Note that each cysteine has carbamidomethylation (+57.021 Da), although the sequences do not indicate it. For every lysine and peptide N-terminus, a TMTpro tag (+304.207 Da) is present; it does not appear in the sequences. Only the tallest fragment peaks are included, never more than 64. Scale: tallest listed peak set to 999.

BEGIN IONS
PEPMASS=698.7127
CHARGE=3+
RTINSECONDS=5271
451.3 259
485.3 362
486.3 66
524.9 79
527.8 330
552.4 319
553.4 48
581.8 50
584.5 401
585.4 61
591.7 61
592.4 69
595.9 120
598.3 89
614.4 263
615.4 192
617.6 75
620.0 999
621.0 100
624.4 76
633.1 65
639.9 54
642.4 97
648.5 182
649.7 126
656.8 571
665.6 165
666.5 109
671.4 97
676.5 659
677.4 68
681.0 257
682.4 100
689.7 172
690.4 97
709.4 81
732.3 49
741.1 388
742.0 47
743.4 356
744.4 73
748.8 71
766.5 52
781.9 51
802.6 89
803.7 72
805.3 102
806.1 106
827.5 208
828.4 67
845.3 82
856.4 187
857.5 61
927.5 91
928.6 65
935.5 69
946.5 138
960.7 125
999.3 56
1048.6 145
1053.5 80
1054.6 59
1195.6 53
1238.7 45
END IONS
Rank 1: DM[Oxidation]LFQVLALEEPNVR
Est. probability: 90%
Modified residues: oxidation on M2; Chemical formula: C87[13C]7H153N21[15N]2O28S; Calculated monoisotopic mass: 2093.1152 Da; Cleavages seen: 8 of 14; Protein: Sepiapterin reductase (SPR, P35270); Observed mass: 2093.116 Da; Residues the ladder does not order: D1-F4, Q5-V6, P12-V14
Peak labels: y4 485.3; y4 M+1 486.3; b6^2 527.8; b7^2 584.5; y5 614.4; b8^2 620.0; b9^2 676.5; b10^2 741.1; y6 743.4; y6 M+1 744.4; b11^2 805.3; b4 827.5; b4 M+1 828.4; y7 856.4; y7 M+1 857.5; y8 927.5; y8 M+1 928.6; b14^2 960.7; b6 1054.6; b8 1238.7

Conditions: The sample under study is from Homo sapiens. Recorded for this sample: material: retina (macular punch inferior to fovea); mixed in multiplex: post-mortem interval 12 h and 18 h, 7 donors; fraction: high pH fraction 27% acetonitrile. Peptides were produced with trypsin as the protease. The mass spectrometer used was Orbitrap Eclipse, with CID as the fragmentation method. Fragments were measured at unit resolution, so match them within 0.5 m/z.